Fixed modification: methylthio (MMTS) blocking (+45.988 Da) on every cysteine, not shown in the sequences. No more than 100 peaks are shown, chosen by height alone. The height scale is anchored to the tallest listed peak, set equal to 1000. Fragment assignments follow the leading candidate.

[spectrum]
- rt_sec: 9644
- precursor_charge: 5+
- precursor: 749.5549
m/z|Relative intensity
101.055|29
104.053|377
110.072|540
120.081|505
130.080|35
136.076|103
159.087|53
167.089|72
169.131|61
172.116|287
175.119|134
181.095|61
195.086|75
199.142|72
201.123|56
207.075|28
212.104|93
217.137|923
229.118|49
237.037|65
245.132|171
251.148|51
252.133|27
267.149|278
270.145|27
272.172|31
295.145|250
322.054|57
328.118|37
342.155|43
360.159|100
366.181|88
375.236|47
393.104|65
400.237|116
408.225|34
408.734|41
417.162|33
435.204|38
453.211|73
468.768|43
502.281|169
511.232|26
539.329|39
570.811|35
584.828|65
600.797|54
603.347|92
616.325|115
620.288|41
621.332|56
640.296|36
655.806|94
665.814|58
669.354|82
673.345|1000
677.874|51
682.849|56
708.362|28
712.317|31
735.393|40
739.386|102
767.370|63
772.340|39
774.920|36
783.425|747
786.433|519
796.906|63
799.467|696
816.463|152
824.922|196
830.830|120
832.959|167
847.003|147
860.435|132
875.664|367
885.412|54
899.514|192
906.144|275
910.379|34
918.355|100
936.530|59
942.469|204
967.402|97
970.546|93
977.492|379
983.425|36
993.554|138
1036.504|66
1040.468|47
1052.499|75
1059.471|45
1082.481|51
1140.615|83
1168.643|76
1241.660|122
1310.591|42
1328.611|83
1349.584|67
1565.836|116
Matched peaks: 175.119 y1, 375.236 y3, 603.347 y5, 799.467 y7, 400.237 y7^2, 936.530 y8, 468.768 y8^2, 993.554 y9, 1140.615 y10, 570.811 y10^2, 1241.660 y11, 621.332 y11^2, 677.874 y12^2, 1565.836 y14, 783.425 y14^2, 832.959 y15^2, 669.354 y18^3, 860.435 y23^3, 1036.504 y27^3, 245.132 b2, 360.159 b3, 774.920 y14-17^2, 217.137 a2, 195.086 internal-GH, 201.123 internal-SL, 212.104 internal-PN, 229.118 internal-LD, 251.148 internal-LH, 322.054 internal-DCG, 342.155 internal-GHF, 104.053 imm(M), 110.072 imm(H), 120.081 imm(F), 136.076 imm(Y)
Putative peptide: MLDCGADYLHLDVMDGHFVPNITFGHPVVESLR (0.99)
Modified residues: only the fixed ones
Cleavages seen: 16 of 32
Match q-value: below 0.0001
From protein: Ribulose-phosphate 3-epimerase (RPEL1, A0A8V0Y4F2)
Taxon: Gallus gallus
Observed mass: 3742.738 Da
Order not shown by the fragments: M1-L2, C4-A6, D7-H10, L11-D15, G16-F18, P20-N21, P27-V28, V29-E30, S31-L32

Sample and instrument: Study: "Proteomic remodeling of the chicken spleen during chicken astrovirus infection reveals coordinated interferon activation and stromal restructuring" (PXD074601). The origin of the sample is Gallus gallus. Conditions of this sample: strain: specific-pathogen-free White Leghorn; material: spleen; time: 4 days post-infection. Proteolytic enzyme: trypsin. The instrument was Q Exactive.